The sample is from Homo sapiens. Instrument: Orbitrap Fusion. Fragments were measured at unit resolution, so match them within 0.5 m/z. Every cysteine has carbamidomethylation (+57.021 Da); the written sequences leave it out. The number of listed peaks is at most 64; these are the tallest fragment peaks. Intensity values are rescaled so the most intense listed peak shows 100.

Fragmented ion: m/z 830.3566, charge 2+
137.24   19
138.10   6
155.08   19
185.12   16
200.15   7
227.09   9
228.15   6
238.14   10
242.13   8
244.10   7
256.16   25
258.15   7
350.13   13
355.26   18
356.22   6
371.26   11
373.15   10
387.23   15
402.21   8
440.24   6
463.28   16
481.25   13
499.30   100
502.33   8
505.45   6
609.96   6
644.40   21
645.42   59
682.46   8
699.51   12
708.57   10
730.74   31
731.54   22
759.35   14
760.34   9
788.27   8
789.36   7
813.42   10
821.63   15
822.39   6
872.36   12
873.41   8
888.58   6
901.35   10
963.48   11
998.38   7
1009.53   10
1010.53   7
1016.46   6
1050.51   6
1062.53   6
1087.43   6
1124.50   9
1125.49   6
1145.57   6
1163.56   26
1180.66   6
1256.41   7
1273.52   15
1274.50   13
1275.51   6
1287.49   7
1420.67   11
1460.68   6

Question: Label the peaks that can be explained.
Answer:
155.08: y1
256.16: y2
387.23: y3
502.33: y4
759.35: y7
872.36: y8
1009.53: y9
505.45: y9^2
1124.50: y10
1287.49: y11
708.57: y12^2
373.15: b3
788.27: b6
901.35: b7
1016.46: b8
1087.43: b9
1273.52: b11
238.14: y2-H2O
371.26: y7-H2O^2
699.51: y12-H2O^2
227.09: b2-H2O
355.26: b3-H2O
998.38: b8-H2O
1256.41: b11-NH3
644.40: y6 or y11^2
821.63: precursor-H2O^2
873.41: y8+i
1010.53: y9+i
1125.49: y10+i
1274.50: b11+i

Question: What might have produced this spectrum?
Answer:
* EDQYDHLDAADMTK[Label:13C(6)15N(2)] (prob. 99%)

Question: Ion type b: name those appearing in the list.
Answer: b3, b6, b7, b8, b9 and b11.

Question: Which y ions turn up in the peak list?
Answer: y1, y2, y3, y4, y7, y8, y9, y10, y11 and y12.